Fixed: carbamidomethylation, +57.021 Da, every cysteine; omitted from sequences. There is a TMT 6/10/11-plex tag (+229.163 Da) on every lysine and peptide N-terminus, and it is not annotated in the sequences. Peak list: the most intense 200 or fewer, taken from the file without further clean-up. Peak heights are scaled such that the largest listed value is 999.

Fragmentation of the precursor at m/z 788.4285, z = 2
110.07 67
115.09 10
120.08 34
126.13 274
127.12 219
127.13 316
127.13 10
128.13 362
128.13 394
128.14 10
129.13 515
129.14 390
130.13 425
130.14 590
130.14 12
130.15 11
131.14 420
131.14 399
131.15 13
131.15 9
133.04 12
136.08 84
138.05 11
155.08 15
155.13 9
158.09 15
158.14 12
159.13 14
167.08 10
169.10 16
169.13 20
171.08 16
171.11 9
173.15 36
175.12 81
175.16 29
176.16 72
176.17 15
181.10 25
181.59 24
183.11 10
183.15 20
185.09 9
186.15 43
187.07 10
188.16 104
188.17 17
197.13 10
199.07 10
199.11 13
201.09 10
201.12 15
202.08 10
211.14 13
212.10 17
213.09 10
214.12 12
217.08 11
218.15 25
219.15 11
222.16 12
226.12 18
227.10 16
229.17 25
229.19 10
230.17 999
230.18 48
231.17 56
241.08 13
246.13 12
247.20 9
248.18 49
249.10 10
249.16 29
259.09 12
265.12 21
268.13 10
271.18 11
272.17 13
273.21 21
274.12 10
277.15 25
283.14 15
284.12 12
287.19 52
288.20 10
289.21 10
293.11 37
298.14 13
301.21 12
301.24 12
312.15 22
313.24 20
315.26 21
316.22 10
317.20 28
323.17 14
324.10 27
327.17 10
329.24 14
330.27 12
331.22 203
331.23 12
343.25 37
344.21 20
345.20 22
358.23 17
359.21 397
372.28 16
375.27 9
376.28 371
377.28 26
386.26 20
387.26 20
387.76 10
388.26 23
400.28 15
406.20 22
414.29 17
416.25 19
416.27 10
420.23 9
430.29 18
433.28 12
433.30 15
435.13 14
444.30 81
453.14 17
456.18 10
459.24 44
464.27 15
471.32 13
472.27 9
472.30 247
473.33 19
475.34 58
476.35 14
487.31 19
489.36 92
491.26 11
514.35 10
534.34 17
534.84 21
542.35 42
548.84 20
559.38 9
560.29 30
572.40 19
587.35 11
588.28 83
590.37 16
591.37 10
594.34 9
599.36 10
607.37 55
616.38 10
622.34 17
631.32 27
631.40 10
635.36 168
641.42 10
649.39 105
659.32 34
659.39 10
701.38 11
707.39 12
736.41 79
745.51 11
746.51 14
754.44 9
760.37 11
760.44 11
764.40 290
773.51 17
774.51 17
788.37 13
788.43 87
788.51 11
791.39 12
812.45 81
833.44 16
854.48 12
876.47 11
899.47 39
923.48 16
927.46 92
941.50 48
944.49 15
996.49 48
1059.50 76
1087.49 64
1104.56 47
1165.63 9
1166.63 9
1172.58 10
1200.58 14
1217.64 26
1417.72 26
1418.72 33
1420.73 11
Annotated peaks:
ion	m/z
y1 +K	376.28
y2 +I	489.36
y3 +C	649.39
y4 +Y	812.45
y5 +E	941.50
y6 +Y	1104.56
y7 +L	1217.64
b1 +E	359.21
b2 +L	472.30
b3 +Y	635.36
b4 +E	764.40
b5 +Y	927.46
b6 +C	1087.49
b7 +I	1200.58
y5-H2O	923.48
a1	331.22
a2	444.30
a3	607.37
a4	736.41
a5	899.47
a6	1059.50
a7	1172.58
precursor^2	788.43
internal-CI-CO	246.13
internal-LY-CO	249.16
internal-YE-CO	265.12
internal-CI	274.12
internal-LY	277.15
internal-YE	293.11
internal-YC	324.10
internal-LYE	406.20
internal-EYC-H2O	435.13
internal-EYC	453.14
internal-YEY	456.18
Imm-C(cam)	133.04
Imm-Y	136.08
cleaved tag	230.17
reporter	126.13
reporter	127.12
reporter	127.13
reporter	127.13
reporter	128.13
reporter	128.13
reporter	128.14
reporter	129.13
reporter	129.14
reporter	130.13
reporter	130.14
reporter	130.14
reporter	130.15
reporter	131.14
reporter	131.14
reporter	131.15
reporter	131.15
cleaved tag iso1	231.17
y1 iso1	377.28
Likeliest peptide: ELYEYCIK, 99%
PTMs: only the fixed ones; Explained intensity: 75%; Bond coverage: 7 of 7; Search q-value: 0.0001; Species: Sus scrofa; Measured neutral mass: 1574.842 Da; Stretches of unproven order: none

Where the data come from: Species: Sus scrofa domesticus. Experimental condition: material: lung tissue; tmt mix: control and hydrogen sulfide inhalation lung samples; fraction: fraction 4. Enzyme used for proteolysis: trypsin. Instrument used: Orbitrap Fusion Lumos. Fragmentation used: HCD.